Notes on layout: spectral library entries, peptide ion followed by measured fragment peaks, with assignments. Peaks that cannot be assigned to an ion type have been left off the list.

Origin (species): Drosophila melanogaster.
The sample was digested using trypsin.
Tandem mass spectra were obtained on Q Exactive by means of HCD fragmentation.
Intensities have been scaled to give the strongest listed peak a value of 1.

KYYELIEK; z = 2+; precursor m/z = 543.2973
> 101.108 0.057 [a1]
> 102.055 0.108 [immonium E]
> 129.102 1.000 [y1-H2O]
> 130.086 0.229 [y1-NH3]
> 136.076 0.271 [immonium Y]
> 147.113 0.284 [y1]
> 258.144 0.252 [y2-H2O]
> 274.155 0.034 [b2-H2O]
> 275.139 0.039 [b2-NH3]
> 276.155 0.198 [y2]
> 292.165 0.037 [b2]
> 356.216 0.033 [int ELI]
> 389.239 0.117 [y3]
> 406.197 0.194 [int YEL]
> 456.176 0.164 [int YYE]
> 502.325 0.074 [y4]
> 519.280 0.031 [int YELI]
> 534.781 0.051 [precursor-NH3++]
> 569.259 0.102 [int YYEL]
> 631.365 0.049 [y5]
> 680.332 0.033 [b5-NH3]
> 697.354 0.082 [b5]
> 794.429 0.183 [y6]
> 810.443 0.033 [b6]
> 957.492 0.150 [y7]
Conf.: 99%